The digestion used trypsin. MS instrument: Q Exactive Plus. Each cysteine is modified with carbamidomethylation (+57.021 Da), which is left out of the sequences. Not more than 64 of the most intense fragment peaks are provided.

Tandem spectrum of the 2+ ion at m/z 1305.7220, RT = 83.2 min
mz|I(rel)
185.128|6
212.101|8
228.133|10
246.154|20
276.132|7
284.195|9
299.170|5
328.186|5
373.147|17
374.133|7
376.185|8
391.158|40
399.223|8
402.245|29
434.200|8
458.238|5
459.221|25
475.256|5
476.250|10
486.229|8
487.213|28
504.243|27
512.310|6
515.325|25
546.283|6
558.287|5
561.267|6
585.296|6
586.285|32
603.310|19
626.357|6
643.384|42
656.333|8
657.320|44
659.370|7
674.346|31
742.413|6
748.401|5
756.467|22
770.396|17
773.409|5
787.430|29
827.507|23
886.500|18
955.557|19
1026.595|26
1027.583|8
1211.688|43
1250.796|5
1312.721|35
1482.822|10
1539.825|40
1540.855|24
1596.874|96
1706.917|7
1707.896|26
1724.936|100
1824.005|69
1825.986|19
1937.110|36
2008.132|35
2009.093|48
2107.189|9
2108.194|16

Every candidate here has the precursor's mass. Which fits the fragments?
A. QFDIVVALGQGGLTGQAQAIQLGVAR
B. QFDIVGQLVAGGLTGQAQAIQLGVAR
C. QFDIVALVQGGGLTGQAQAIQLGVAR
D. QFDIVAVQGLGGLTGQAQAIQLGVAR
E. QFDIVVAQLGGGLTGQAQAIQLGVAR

C, peptide QFDIVALVQGGGLTGQAQAIQLGVAR. Matches (b and y ions) = 20 for A, 17 for B, 24 for C, 20 for D and 19 for E.

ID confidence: firm
Fragment assignments: AL internal at 185.13, VQ internal at 228.13, y2 at 246.15, b2 at 276.13, IVA internal at 284.20, QLG internal at 299.17, DIV internal at 328.19, b3-H2O at 373.15, b3-NH3 at 374.13, FDI internal at 376.19, b3 at 391.16, DIVA internal at 399.22, y4 at 402.25, a4 at 476.25, b4-H2O at 486.23, b4-NH3 at 487.21, b4 at 504.24, y5 at 515.33, b5-H2O at 585.30, b5-NH3 at 586.29, b5 at 603.31, y6-NH3 at 626.36, y6 at 643.38, b6-H2O at 656.33, b6-NH3 at 657.32, b6 at 674.35, y7 at 756.47, b7-NH3 at 770.40, b7 at 787.43, y8 at 827.51, b8 at 886.50, y9 at 955.56, y10 at 1026.60, y12 at 1211.69, y13 at 1312.72, y15 at 1482.82, y17 at 1596.87, y18-H2O at 1706.92, y18-NH3 at 1707.90, y18 at 1724.94, y19 at 1824.01, y20 at 1937.11, y21 at 2008.13, y22 at 2107.19, y22 isotope at 2108.19